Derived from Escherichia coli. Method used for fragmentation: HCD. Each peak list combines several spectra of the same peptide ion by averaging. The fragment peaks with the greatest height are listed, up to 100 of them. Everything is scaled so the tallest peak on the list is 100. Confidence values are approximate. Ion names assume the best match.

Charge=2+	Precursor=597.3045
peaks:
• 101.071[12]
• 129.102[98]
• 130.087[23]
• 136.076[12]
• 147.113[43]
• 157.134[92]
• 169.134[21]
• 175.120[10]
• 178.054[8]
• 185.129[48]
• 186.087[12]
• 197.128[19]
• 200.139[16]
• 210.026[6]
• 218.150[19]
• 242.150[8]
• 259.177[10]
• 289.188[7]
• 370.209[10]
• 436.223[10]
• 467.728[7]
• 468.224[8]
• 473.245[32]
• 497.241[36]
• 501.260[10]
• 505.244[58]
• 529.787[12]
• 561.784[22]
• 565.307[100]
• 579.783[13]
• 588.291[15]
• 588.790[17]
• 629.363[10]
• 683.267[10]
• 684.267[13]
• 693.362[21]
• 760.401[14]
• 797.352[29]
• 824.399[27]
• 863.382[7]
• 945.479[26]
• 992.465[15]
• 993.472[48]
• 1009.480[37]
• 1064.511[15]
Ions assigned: {"101.071": "Q immonium", "129.102": "y1-H2O+", "130.087": "y1-NH3+", "147.113": "y1+", "157.134": "a2+", "185.129": "b2+", "186.087": "int(GQ)", "200.139": "y2-H2O+", "218.150": "y2+", "242.150": "b3+", "289.188": "y3+", "370.209": "b4+", "436.223": "y4+", "467.728": "y8-H2O++", "468.224": "y8-NH3++", "473.245": "y9-CH4SO++", "501.260": "y5-CH4SO+", "505.244": "y9++", "529.787": "y10-CH4SO++", "561.784": "y10++", "565.307": "parent-CH4SO++", "588.790": "parent-NH3++", "629.363": "y6-CH4SO+", "693.362": "y6+", "760.401": "y7-CH4SO+", "824.399": "y7+", "945.479": "y9-CH4SO+", "992.465": "y9-NH3+", "1009.480": "y9+"}
Suggested sequence: ALGQMKEM(ox)AAK
Certainty: 0.99
Theoretical neutral mass: 1192.5944 Da
Explained intensity: 75%
Protein's organism: Escherichia coli
Order not shown by the fragments: K6-E7